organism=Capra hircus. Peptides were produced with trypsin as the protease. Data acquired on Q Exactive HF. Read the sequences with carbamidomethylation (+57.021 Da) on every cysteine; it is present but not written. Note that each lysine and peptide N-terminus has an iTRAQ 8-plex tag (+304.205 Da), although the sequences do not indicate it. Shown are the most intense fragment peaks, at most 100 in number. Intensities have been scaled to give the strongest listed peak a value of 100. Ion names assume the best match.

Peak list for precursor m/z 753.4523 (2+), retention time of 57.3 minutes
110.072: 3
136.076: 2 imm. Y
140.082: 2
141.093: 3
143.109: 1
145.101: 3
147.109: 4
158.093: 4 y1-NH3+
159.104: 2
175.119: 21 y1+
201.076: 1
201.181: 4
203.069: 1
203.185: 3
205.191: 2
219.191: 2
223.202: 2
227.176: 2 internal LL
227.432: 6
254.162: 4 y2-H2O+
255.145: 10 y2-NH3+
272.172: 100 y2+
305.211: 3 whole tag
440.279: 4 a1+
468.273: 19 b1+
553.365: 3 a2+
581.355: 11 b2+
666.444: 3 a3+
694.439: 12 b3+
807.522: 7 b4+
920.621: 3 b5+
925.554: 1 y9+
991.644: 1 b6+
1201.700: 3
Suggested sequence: YLLLLAAGDPR (near certain, 99%)
Molecular formula: C63[13C]7H116N17[15N]O18
Precursor error: -1.3 ppm
Matched intensity: 83%
Bond coverage: 8 of 10
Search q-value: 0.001
Residues whose order the peaks leave open: A7-D9